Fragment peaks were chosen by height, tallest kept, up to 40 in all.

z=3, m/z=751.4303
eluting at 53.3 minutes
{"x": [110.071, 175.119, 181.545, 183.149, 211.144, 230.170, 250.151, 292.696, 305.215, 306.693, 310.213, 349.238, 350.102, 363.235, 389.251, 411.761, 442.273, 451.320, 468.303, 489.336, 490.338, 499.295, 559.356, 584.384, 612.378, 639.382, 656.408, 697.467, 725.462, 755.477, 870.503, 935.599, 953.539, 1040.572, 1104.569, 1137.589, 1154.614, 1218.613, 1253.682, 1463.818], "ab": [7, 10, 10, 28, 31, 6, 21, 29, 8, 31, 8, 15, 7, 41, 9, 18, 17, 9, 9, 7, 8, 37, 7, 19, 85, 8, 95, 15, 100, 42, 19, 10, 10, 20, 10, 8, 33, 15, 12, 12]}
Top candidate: (+304.21)-HGLIPLVNSM(+15.99)DVPGILTR, probability 0.99
Calculated monoisotopic mass: 2251.2683 Da; Error: +0.3 ppm; Explained intensity: 90%; Bond coverage: 14 of 17; Protein match: Glutamyl-tRNA(Gln) amidotransferase subunit A, mitochondrial (Qrsl1, Q9CZN8); Residues: 215-232; Precursor neutral mass: 2251.269 Da; Order not fixed by the main ion series: S9-M10, G14-I15, L16-T17
Identified fragments:
imm(H): 110.071
y1+: 175.119
internal IP-CO: 183.149
internal IP: 211.144
b2++: 250.151
whole tag: 305.215
b3++: 306.693
internal PLV: 310.213
internal SM(+15.99)D: 350.102
b4++: 363.235
y3+: 389.251
b5++: 411.761
b1+: 442.273
b6++: 468.303
b2+: 499.295
y5+: 559.356
a3+: 584.384
b3+: 612.378
y6-NH3+: 639.382
y6+: 656.408
a4+: 697.467
b4+: 725.462
y7+: 755.477
y8+: 870.503
b6+: 935.599
y9-CH4SO+: 953.539
y10-CH4SO+: 1040.572
y10+: 1104.569
y11-CH4SO+: 1154.614
y11+: 1218.613
y12-CH4SO+: 1253.682
y14-CH4SO+: 1463.818

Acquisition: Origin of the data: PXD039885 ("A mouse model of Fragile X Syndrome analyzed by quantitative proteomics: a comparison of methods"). Organism: Mus musculus. Sample details: material: cerebellum; tmt mix: wild type and Fmr1 knockout. The protease here was trypsin. The spectra come from Orbitrap Eclipse, and fragmentation was by HCD.